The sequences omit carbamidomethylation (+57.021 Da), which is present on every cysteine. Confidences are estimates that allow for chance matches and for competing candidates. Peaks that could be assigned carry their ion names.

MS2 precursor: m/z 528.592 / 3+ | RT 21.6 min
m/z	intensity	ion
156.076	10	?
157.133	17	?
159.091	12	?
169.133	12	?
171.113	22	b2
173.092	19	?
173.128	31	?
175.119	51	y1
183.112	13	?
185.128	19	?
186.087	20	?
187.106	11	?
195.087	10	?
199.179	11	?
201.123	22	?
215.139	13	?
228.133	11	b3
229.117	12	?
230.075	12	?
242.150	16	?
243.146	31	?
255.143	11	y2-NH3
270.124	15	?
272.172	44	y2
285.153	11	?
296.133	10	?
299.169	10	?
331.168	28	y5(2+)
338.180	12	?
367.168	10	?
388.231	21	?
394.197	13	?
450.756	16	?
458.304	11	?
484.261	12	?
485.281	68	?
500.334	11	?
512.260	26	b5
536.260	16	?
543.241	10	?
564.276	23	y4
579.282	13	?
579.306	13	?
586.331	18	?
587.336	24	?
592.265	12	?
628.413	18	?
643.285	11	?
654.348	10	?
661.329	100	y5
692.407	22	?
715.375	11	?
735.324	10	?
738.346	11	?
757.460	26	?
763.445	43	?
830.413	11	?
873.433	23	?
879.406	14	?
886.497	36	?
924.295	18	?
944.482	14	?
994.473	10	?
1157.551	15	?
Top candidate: GLGHFPEGQPYEPR
Reliability: 99%
Modifications: none; Backbone bonds with an ion: 7 of 13; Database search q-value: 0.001; Observed mass: 1582.754 Da; Residues the ladder does not order: G1-L2, H4-F5, P6-Q9, Y11-E12

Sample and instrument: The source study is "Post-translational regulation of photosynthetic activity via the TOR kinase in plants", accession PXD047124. Material from Nicotiana benthamiana was analysed. Sample conditions: material: leaf; treatment: AZD-8055 (TOR inhibitor); dose: 10 µM. Enzyme: trypsin. Mass spectrometer Q Exactive, fragmentation HCD.